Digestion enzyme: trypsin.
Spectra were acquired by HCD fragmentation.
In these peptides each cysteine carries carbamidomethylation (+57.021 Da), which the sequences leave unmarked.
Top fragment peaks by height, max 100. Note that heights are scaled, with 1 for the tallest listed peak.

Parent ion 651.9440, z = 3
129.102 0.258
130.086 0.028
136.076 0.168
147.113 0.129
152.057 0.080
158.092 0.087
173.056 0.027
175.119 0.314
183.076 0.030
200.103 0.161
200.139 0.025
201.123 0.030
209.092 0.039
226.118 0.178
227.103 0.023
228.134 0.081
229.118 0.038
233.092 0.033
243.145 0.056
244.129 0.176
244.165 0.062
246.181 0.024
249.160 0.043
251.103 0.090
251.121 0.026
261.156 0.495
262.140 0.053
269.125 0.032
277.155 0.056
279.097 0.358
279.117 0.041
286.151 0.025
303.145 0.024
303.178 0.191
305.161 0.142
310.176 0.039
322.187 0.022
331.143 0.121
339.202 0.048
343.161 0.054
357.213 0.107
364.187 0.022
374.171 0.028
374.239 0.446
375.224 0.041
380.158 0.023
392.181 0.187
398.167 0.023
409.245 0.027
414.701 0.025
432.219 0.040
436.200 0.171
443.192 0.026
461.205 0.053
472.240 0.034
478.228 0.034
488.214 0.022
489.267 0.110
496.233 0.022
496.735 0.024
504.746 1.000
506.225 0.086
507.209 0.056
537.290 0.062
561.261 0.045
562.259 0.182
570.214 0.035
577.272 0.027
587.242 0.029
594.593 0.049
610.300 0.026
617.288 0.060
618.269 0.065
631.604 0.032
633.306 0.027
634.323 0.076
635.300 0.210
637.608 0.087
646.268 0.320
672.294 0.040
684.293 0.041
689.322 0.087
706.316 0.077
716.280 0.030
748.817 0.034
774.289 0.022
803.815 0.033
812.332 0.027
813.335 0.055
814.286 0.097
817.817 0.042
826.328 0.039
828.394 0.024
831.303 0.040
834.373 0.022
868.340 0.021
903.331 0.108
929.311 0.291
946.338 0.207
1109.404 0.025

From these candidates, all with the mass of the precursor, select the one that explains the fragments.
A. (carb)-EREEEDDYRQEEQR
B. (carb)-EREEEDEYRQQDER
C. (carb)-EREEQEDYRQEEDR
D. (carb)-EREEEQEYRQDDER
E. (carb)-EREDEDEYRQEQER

A, peptide (carb)-EREEEDDYRQEEQR.

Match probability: 99%
Identified fragments:
136.076: imm(Y)
158.092: y1-17
173.056: b1
175.119: y1
286.151: y2-17
303.178: y2
414.701: y6-17(2+)
432.219: y3
496.233: y7-17(2+)
496.735: y7-17(2+) M+1
504.746: y7(2+)
561.261: y4
562.259: y8(2+)
570.214: b4-17
577.272: int YRQE
587.242: b4
594.593: y13(3+)
646.268: precursor-17(3+)
672.294: y5-17
684.293: y10(2+)
689.322: y5
716.280: b5
748.817: y11(2+)
813.335: y12(2+)
814.286: b6-17
817.817: b12-17(2+)
826.328: b12(2+)
828.394: y6-17
831.303: b6
929.311: b7-17
946.338: b7
1109.404: b8